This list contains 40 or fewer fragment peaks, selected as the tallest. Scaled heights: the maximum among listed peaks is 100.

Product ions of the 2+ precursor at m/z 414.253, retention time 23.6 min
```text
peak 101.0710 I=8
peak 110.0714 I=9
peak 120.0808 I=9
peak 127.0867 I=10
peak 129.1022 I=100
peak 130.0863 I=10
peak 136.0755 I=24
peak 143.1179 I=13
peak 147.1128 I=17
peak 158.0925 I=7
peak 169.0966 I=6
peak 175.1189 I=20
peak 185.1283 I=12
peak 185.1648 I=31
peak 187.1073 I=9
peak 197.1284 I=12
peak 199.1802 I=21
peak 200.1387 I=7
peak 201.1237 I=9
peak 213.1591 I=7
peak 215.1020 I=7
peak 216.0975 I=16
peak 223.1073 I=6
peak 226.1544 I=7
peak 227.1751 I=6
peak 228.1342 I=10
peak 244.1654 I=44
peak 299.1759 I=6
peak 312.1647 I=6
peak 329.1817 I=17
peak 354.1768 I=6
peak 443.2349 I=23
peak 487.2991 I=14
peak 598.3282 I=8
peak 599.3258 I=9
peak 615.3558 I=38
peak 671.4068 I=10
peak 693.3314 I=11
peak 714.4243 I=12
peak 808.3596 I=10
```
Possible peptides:
- [+57.0215]-VTNIVPK: 0.65
Measured neutral mass: 826.491 Da
Fragment assignments: a1 = 129.10, y1-17 = 130.09, y1 = 147.11, y2-18 = 226.15, y2 = 244.17, internal TNI = 329.18, b3-18 = 354.18, y6 = 671.41

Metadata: Sample organism: Mus musculus. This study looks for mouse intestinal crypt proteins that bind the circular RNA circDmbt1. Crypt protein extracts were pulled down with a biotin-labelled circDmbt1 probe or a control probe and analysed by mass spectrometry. Sample details: material: intestinal crypt protein extract; treatment: control RNA probe pull-down; extract: biotin RNA probe pull-down eluate. Enzymatic digestion was performed using trypsin. The instrument was Q Exactive, and the fragmentation method was HCD.